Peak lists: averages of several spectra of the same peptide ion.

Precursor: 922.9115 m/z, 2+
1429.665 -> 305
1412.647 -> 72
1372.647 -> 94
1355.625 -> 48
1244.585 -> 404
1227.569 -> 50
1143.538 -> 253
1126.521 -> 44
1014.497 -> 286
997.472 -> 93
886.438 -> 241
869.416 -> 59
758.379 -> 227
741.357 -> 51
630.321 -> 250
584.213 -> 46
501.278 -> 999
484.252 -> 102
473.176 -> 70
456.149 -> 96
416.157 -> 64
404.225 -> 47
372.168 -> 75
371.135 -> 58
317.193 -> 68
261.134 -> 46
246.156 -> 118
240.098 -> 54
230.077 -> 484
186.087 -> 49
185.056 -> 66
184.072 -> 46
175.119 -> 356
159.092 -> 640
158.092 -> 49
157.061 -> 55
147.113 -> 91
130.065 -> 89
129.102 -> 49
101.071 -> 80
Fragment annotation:
175.119: y1 +R
246.156: y2 +A
317.193: y3 +A
404.225: y4 +S
501.278: y5 +P
630.321: y6 +E
758.379: y7 +Q
886.438: y8 +Q
1014.497: y9 +Q
1143.538: y10 +E
1244.585: y11 +T
1372.647: y12 +Q
1429.665: y13 +G
230.077: b2 +NN[Deamidated]
416.157: b3 +W
473.176: b4 +G
158.092: y1-NH3
484.252: y5-NH3
741.357: y7-NH3
869.416: y8-NH3
997.472: y9-NH3
1126.521: y10-NH3
1227.569: y11-NH3
1355.625: y12-NH3
1412.647: y13-NH3
456.149: b4-NH3
584.213: b5-NH3
186.087: internal GQ
372.168: internal WGQ
101.071: imm Q
159.092: imm W
First choice: NN[Deamidated]WGQTEQQQEPSAAR
Estimated confidence: 75%
Lower-ranked matches: N[Deamidated]NWGQTEQQQEPSAAR [25%]
Positional isomers that this scan does not fully resolve.
Protein: ATP-dependent protease ATPase subunit HslU (hslU, P0A6H5); Protein positions: 141-156; Species: Escherichia coli

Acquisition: The sample was taken from Escherichia coli. Frag. method: HCD.